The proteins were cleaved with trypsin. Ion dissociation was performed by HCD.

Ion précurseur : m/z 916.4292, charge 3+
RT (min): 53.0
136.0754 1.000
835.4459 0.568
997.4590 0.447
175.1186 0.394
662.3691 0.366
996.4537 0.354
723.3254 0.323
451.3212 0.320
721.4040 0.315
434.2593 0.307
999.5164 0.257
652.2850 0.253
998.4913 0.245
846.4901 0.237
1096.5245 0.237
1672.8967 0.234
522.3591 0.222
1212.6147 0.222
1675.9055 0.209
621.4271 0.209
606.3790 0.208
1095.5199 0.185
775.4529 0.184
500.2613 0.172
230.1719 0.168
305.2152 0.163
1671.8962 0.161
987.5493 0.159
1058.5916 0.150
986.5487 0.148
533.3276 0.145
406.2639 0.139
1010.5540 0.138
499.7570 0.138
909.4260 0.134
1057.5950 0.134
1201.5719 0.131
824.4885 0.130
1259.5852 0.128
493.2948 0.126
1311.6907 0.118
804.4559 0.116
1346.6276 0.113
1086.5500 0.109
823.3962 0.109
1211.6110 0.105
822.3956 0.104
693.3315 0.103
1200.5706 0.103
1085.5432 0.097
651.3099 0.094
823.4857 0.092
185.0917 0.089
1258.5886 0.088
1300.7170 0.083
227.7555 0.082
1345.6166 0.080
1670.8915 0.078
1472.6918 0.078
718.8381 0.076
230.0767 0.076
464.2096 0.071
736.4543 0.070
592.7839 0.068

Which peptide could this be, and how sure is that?
(+304.21)-TSLDNYSDTTSYVSSVASTSSDR
Match confidence: 0.99

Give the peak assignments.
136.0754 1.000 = imm Y
835.4459 0.568 = b5
997.4590 0.447 = unknown
175.1186 0.394 = y1
662.3691 0.366 = unknown
996.4537 0.354 = y10
723.3254 0.323 = y7
451.3212 0.320 = unknown
721.4040 0.315 = b4
434.2593 0.307 = unknown
999.5164 0.257 = unknown
652.2850 0.253 = y6
998.4913 0.245 = unknown
846.4901 0.237 = unknown
1096.5245 0.237 = y11 13C
1672.8967 0.234 = unknown
522.3591 0.222 = unknown
1212.6147 0.222 = unknown
1675.9055 0.209 = unknown
621.4271 0.209 = unknown
606.3790 0.208 = b3
1095.5199 0.185 = y11
775.4529 0.184 = unknown
500.2613 0.172 = unknown
230.1719 0.168 = unknown
305.2152 0.163 = intact tag
1671.8962 0.161 = unknown
987.5493 0.159 = unknown
1058.5916 0.150 = unknown
986.5487 0.148 = unknown
533.3276 0.145 = unknown
406.2639 0.139 = b1
1010.5540 0.138 = unknown
499.7570 0.138 = unknown
909.4260 0.134 = y9
1057.5950 0.134 = unknown
1201.5719 0.131 = b8 13C
824.4885 0.130 = unknown
1259.5852 0.128 = y12 13C
493.2948 0.126 = b2
1311.6907 0.118 = unknown
804.4559 0.116 = unknown
1346.6276 0.113 = y13 13C
1086.5500 0.109 = b7 13C
823.3962 0.109 = y8 13C
1211.6110 0.105 = unknown
822.3956 0.104 = y8
693.3315 0.103 = unknown
1200.5706 0.103 = b8
1085.5432 0.097 = b7
651.3099 0.094 = unknown
823.4857 0.092 = unknown
185.0917 0.089 = unknown
1258.5886 0.088 = y12
1300.7170 0.083 = unknown
227.7555 0.082 = unknown
1345.6166 0.080 = y13
1670.8915 0.078 = unknown
1472.6918 0.078 = unknown
718.8381 0.076 = unknown
230.0767 0.076 = unknown
464.2096 0.071 = y4
736.4543 0.070 = unknown
592.7839 0.068 = unknown

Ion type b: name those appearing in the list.
b1, b2, b3, b4, b5, b7 and b8.